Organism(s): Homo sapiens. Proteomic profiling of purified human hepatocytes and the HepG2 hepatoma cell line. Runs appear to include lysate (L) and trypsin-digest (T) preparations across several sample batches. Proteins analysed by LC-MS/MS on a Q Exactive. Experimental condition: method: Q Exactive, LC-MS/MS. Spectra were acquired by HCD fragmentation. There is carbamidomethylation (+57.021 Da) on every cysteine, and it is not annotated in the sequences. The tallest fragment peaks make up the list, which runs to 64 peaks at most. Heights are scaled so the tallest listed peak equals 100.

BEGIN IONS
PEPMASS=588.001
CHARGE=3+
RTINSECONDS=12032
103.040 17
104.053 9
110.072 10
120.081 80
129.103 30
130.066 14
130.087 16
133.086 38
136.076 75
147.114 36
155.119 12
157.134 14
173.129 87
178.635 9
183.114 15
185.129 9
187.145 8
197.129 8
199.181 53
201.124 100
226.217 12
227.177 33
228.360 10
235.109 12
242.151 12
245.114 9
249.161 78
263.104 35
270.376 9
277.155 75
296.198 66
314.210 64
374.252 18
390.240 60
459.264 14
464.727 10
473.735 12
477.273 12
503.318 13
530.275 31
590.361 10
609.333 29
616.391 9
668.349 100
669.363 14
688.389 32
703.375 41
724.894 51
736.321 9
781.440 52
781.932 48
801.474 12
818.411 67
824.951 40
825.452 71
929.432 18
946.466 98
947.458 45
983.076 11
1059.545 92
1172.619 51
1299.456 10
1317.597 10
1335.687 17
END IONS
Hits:
  LSLLYLLQDDVDRAK, secure, 99%
Share of listed intensity explained: 74%; Neutral mass: 1760.981 Da
Peak annotations:
129.10: y1-H2O
130.09: y1-NH3
136.08: immonium Y
147.11: y1
173.13: a2
183.11: b2-H2O
199.18: internal LL-CO
201.12: b2
227.18: internal LL
242.15: internal LQ
249.16: internal LY-CO
277.16: internal LY
296.20: b3-H2O
314.21: b3
374.25: y3
390.24: internal LLY
464.73: y8-H2O 2+
473.74: y8 2+
477.27: internal SLLY
530.28: y9 2+
590.36: b5
668.35: y11 2+
703.38: y6
724.89: y12 2+
781.44: y13 2+
818.41: y7
824.95: y14 2+
825.45: y14 2+ M+1
929.43: y8-NH3
946.47: y8
1059.55: y9
1172.62: y10
1335.69: y11